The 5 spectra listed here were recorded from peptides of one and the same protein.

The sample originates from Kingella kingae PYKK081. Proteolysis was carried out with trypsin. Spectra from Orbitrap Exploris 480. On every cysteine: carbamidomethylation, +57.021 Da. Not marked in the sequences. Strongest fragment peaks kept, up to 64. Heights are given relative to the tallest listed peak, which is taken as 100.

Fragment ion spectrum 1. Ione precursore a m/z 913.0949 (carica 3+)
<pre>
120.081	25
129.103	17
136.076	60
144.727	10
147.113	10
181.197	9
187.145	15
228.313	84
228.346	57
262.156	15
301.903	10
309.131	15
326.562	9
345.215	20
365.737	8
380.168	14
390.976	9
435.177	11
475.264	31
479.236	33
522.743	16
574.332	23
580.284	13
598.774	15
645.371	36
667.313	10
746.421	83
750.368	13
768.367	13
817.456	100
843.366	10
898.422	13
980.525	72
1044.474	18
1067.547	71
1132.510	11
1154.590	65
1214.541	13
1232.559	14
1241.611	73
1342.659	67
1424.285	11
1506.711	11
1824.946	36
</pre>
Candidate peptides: {"GNHAVTSTFESTYTSSSYATAVNVSR": "99%"}
Ions assigned:
y8	817.456
y7	746.421
y12	1241.611
y9	980.525
y10	1067.547
y13	1342.659
y11	1154.590
imm Y	136.076
y6	645.371
b5	479.236
y4	475.264
imm F	120.081
y5	574.332
b10	1044.474
b10^2	522.743
y2	262.156
b3	309.131
b12	1232.559
b4	380.168
b9-NH3	898.422
b8	768.367
b6	580.284
b12-H2O	1214.541
b7	667.313

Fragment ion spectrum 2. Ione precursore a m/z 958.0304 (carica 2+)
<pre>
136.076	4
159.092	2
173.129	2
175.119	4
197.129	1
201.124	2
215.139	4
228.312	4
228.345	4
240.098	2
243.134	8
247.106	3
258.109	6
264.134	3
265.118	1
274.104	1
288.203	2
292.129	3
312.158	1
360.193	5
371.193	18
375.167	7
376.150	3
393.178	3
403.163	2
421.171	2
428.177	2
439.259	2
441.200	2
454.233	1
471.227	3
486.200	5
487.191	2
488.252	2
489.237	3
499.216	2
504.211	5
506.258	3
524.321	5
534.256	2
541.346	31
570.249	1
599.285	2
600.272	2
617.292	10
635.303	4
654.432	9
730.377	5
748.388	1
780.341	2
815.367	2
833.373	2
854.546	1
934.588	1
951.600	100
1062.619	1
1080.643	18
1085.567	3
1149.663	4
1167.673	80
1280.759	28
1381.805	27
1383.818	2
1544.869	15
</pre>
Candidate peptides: {"IEQYTISEPSIIPGVLR": "99%"}
Ions assigned:
y9	951.600
y11	1167.673
y5	541.346
y12	1280.759
y13	1381.805
y10	1080.643
b3	371.193
y14	1544.869
b5-H2O	617.292
y6	654.432
b2	243.134
internal QYT-H2O	375.167
internal EQ	258.109
y5-NH3	524.321
b6-H2O	730.377
a2	215.139
b5	635.303
y11-H2O	1149.663
imm Y	136.076
y1	175.119
internal QY-CO	264.134
internal YT-H2O	247.106
internal QYT	393.178
internal QY	292.129
a4	506.258
y2	288.203
internal EQ-H2O	240.098
b4	534.256
internal EQY-H2O	403.163
internal IS-CO	173.129
internal IS	201.124
internal EQY	421.171
b6	748.388
y8	854.546
internal YT	265.118

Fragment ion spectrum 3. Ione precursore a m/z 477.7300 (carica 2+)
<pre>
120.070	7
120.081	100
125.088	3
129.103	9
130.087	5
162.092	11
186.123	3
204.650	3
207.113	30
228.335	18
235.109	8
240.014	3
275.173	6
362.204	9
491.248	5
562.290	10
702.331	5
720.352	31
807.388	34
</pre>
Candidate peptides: {"FSGTAESAGK": "99%"}
Ions assigned:
imm F	120.081
y9	807.388
y8	720.352
a2	207.113
y6	562.290
y4	362.204
y1-H2O	129.103
b2	235.109
y3	275.173
y5	491.248
y1-NH3	130.087
y2-H2O	186.123

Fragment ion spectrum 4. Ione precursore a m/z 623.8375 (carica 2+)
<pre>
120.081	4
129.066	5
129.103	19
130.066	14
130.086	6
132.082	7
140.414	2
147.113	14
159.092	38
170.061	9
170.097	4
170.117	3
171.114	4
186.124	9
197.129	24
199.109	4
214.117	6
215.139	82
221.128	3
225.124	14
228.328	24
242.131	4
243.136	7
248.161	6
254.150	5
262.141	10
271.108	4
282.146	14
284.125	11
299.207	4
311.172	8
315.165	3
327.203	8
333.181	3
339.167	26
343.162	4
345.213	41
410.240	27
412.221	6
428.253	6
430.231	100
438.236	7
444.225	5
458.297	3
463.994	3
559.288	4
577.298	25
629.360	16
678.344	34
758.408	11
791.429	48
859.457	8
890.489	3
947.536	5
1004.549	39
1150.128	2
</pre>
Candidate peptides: {"EIGGVITFPADK": "99%"}
Ions assigned:
y4	430.231
a2	215.139
y7	791.429
y10	1004.549
y6	678.344
b4-H2O	339.167
y5	577.298
y1-H2O	129.103
y1	147.113
b2-H2O	225.124
b3-H2O	282.146
internal PAD	284.125
y2	262.141
internal IGGV	327.203
b2	243.136
b5-H2O	438.236
y1-NH3	130.086
internal GGV	214.117
y4-H2O	412.221
y9	947.536
internal IG	171.114
y5-H2O	559.288
imm F	120.081
y8	890.489
y3	333.181
y3-H2O	315.165

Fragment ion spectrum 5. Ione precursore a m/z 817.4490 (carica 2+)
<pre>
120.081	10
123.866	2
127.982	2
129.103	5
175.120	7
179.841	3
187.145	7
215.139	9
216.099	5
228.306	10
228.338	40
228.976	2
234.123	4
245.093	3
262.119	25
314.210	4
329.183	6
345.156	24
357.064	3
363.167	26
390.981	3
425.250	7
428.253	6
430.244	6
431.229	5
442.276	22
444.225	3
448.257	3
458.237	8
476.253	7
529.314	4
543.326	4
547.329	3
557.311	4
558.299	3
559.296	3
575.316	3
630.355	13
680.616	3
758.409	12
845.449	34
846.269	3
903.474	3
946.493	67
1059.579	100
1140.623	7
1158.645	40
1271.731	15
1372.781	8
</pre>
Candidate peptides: {"FNTLVLTSQSTPGIR": "99%"}
Ions assigned:
y10	1059.579
y9	946.493
y11	1158.645
y8	845.449
b3	363.167
b2	262.119
b3-H2O	345.156
y4	442.276
y12	1271.731
y6	630.355
y7	758.409
imm F	120.081
internal TL	215.139
b4-H2O	458.237
y13	1372.781
y11-H2O	1140.623
b4	476.253
y1	175.120
y4-NH3	425.250
internal TL-CO	187.145
internal NTLV	428.253
internal NTL	329.183
internal NT	216.099
b5-H2O	557.311
y5	543.326
internal TLV	314.210
a2	234.123
b2-NH3	245.093
a4	448.257
b5	575.316
b5-NH3	558.299

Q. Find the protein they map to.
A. Hemoglobin-haptoglobin-utilization protein (NCTC10529_01094, A0AAX2J343).

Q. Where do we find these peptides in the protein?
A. IEQYTISEPSIIPGVLR (68-84), FNTLVLTSQSTPGIR (104-118), GNHAVTSTFESTYTSSSYATAVNVSR (204-229), FSGTAESAGK (265-274), EIGGVITFPADK (304-315).

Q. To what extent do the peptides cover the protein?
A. They cover 80 of 342 residues (23%).